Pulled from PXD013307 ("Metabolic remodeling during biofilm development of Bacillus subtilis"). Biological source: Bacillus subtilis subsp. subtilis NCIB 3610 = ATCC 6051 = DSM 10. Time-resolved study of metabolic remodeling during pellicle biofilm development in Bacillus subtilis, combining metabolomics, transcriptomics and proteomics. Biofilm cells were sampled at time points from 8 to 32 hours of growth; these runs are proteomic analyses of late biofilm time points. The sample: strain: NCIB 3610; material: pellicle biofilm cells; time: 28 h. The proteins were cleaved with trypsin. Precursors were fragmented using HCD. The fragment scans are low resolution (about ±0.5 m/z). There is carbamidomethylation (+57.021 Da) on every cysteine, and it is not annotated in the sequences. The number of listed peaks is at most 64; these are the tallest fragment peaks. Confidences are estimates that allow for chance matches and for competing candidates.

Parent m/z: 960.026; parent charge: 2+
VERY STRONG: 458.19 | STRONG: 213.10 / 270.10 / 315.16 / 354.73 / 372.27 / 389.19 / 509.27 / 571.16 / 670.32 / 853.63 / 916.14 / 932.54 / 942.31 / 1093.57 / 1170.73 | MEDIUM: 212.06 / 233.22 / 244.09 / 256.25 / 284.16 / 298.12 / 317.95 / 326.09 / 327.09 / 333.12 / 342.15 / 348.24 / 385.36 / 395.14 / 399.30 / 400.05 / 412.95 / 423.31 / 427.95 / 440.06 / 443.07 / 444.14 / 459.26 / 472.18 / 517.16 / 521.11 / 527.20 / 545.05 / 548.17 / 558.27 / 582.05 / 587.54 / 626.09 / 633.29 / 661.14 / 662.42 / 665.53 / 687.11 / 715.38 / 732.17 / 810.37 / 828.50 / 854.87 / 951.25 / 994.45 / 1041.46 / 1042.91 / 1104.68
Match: VLGFFGKEEELVIPWR 0.90
PTMs: none | Calculated mass: 1918.0353 Da | Matched intensity: 30% | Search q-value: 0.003 | Protein's organism: Bacillus subtilis | Precursor neutral mass: 1918.037 Da | Order taken from the database: V1-L2, F4-K7, E9-L11, P14-R16
Ions assigned: 213.10 -> b2, 270.10 -> b3, 389.19 -> a4, 458.19 -> y3, 459.26 -> y3 13C, 571.16 -> y4, 670.32 -> y5, 853.63 -> y14^2+, 951.25 -> precursor-H2O^2+, 1041.46 -> y8, 1170.73 -> y9